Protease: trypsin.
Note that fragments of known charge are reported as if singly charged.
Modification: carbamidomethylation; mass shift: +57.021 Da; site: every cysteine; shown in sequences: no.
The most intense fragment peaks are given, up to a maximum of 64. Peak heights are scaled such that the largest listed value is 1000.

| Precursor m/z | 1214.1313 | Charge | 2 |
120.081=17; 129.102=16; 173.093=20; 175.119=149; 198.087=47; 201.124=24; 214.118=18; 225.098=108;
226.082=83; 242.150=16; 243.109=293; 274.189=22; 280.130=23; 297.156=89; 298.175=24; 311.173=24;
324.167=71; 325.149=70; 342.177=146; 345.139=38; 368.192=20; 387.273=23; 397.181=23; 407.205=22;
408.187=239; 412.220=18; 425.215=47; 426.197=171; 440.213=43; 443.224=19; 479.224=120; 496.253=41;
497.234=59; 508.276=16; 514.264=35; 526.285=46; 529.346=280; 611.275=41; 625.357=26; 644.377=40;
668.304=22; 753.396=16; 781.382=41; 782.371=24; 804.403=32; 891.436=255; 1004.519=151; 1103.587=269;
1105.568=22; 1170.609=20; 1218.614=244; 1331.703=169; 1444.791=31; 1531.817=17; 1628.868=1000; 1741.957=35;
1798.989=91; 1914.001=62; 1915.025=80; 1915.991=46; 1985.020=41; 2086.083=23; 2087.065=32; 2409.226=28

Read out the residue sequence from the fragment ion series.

Neutral precursor mass: 2426.248 Da, from m/z 1214.1313 at charge 2+.

y series | from C-terminus | start H2O + H+ (19.018):
y1 175.119: +156.101 = R
y2 274.189: +99.070 = V
y3 387.273: +113.084 = L/I
y5 529.346: +142.073 = perhaps A + A
y6 644.377: +115.031 = D
y7 804.403: +160.026 = C(+57.02)
y8 891.436: +87.033 = S
y9 1004.519: +113.083 = L/I
y10 1103.587: +99.068 = V
y11 1218.614: +115.027 = D
y12 1331.703: +113.089 = L/I
y13 1444.791: +113.088 = L/I
y14 1531.817: +87.026 = S
y15 1628.868: +97.051 = P
y16 1741.957: +113.089 = L/I
y17 1798.989: +57.032 = G
y18 1914.001: +115.012 = perhaps D
y19 1985.020: +71.019 = A
y20 2086.083: +101.063 = T
Whole peptide (MH+) minus the last y ion: 341.17 = an open gap

b series | from N-terminus | start H+ (1.007):
b2 243.109: +242.102 = a mass that would fit N + Q
b3 342.177: +99.068 = V
b4 443.224: +101.047 = T
b5 514.264: +71.040 = A

Sequence with mass gaps: <gap 242.102>VTA<gap 115.012>GLPSLLDVLSCD<gap 142.073>LVR. L is written for L/I.

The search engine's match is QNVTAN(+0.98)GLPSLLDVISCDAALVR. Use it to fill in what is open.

242.102 = QN (calculated 242.102)
115.012 = N(+0.98) (calculated 115.027)
142.073 = AA (calculated 142.074)
Peptide mass: 2426.248 Da (calculated).

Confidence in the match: almost certain
Peak annotations:
173.093 → int. TA
175.119 → y1
201.124 → int. VT
214.118 → int. NV
225.098 → b2-H2O
226.082 → b2-NH3
243.109 → b2
274.189 → y2
298.175 → int. LPS
324.167 → b3-H2O
325.149 → b3-NH3
342.177 → b3
345.139 → int. TAN(+0.98)G
387.273 → y3
425.215 → b4-H2O
426.197 → b4-NH3
443.224 → b4
496.253 → b5-H2O
497.234 → b5-NH3
514.264 → b5
526.285 → int. PSLLD
529.346 → y5
611.275 → b6-H2O
625.357 → int. PSLLDV
644.377 → y6
668.304 → b7-H2O
781.382 → b8-H2O
782.371 → b8-NH3
804.403 → y7
891.436 → y8
1004.519 → y9
1103.587 → y10
1218.614 → y11
1331.703 → y12
1444.791 → y13
1531.817 → y14
1628.868 → y15
1741.957 → y16
1798.989 → y17
1914.001 → y18
1985.020 → y19
2086.083 → y20